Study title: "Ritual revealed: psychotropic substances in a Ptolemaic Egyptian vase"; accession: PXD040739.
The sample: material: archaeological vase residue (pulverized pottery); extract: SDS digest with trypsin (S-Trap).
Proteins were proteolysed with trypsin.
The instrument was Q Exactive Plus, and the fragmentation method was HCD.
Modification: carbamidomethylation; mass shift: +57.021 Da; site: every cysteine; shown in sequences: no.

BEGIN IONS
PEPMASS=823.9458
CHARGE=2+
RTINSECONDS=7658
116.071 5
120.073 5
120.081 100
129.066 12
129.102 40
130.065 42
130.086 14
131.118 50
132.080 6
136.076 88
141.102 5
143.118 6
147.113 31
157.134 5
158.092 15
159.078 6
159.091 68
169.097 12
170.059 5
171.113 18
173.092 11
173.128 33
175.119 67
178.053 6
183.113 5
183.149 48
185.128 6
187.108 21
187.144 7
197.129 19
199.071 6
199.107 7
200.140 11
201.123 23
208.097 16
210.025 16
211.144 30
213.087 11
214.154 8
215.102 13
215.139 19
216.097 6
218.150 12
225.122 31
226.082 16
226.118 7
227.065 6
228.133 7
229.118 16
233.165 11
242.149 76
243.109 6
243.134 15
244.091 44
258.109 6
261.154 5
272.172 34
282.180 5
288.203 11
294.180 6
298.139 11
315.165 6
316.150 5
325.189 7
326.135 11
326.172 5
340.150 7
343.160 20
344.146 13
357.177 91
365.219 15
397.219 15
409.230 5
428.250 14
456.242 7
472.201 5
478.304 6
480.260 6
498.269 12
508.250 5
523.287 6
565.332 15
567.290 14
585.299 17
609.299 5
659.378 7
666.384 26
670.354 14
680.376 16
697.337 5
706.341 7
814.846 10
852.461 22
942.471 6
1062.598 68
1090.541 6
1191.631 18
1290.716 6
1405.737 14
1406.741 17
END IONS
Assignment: VQEVEPIWTSIFAK (prob. 0.99)
PTMs: none | Monoisotopic mass: 1645.8716 Da | Precursor error: +3.3 ppm | Matched intensity: 36% | Backbone bonds with an ion: 11 of 13 | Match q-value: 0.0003 | Order taken from the database: V1-Q2, P6-I7
Peak labels:
mz,ion
147.113,y(1)
218.150,y(2)
365.219,y(3)
478.304,y(4)
565.332,y(5)
666.384,y(6)
852.461,y(7)
1062.598,y(9)
1191.631,y(10)
1290.716,y(11)
228.133,b(2)
357.177,b(3)
456.242,b(4)
585.299,b(5)
129.102,y(1)-H2O
130.086,y(1)-NH3
201.123,y(2)-NH3
523.287,y(9)-NH3^2
340.150,b(3)-NH3
200.140,a(2)
428.250,a(4)
326.172,internal-VEP
498.269,internal-PIWT
120.081,imm F
159.091,imm W